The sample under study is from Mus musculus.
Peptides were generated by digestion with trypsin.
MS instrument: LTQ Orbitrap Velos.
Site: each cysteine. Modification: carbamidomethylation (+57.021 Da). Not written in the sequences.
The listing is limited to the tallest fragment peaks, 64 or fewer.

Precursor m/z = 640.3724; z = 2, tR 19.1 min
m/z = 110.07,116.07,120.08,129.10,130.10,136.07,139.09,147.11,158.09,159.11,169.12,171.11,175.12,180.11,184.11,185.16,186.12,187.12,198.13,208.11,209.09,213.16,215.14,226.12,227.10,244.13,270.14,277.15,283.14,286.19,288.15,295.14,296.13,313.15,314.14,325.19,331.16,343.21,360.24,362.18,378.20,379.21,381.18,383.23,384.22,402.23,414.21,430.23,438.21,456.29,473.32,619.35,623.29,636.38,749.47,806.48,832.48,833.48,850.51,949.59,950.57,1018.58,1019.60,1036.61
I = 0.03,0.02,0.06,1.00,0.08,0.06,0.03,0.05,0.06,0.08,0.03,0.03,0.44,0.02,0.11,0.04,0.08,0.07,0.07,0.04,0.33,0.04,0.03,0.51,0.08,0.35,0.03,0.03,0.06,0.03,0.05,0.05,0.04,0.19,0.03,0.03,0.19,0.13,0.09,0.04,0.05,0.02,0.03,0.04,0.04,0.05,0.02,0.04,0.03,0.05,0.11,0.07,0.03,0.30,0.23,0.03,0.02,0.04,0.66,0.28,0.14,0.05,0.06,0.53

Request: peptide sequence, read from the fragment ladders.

For the precursor at m/z 640.3724 in charge state 2+, the neutral mass is 1278.730 Da.

y series, C-terminal residue first, counted from water plus a proton (19.018):
y1 175.12: +156.10 = R
y3 360.24: +185.12 = a gap consistent with G + K
y4 473.32: +113.08 = L/I
y5 636.38: +163.06 = Y
y6 749.47: +113.09 = L/I
y7 850.51: +101.04 = T
y8 949.59: +99.08 = V
y9 1036.61: +87.02 = S
Between the last y ion and the whole peptide (MH+): 243.13 = a gap consistent with D + K, or R + S

b ions: N-terminus first, starting mass one proton (1.007):
b2 244.13: +243.12 = a gap consistent with D + K, or R + S
b3 331.16: +87.03 = S
b4 430.23: +99.07 = V

So far the sequence reads <gap 243.12>SVTLYL<gap 185.12>R, with masses in place of the unread parts. L = Leu or Ile.

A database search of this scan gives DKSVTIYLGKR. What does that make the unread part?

Gap 243.12 -> DK (243.122)
Gap 185.12 -> GK (185.116)
Peptide mass: 1278.730 Da (calculated).

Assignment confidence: 0.99
Peak labels: {"136.07": "Imm-Y", "158.09": "y1-NH3", "171.11": "internal-LG", "175.12": "y1", "186.12": "internal-GK", "215.14": "internal-TI", "226.12": "b2-H2O", "227.10": "b2-NH3", "244.13": "b2", "270.14": "internal-SVT-H2O", "277.15": "internal-IY", "286.19": "y2-NH3", "288.15": "internal-SVT", "313.15": "b3-H2O", "331.16": "b3", "343.21": "y3-NH3", "360.24": "y3", "378.20": "internal-TIY", "402.23": "a4", "430.23": "b4", "456.29": "y4-NH3", "473.32": "y4", "636.38": "y5", "749.47": "y6", "833.48": "y7-NH3", "850.51": "y7", "949.59": "y8", "1036.61": "y9"}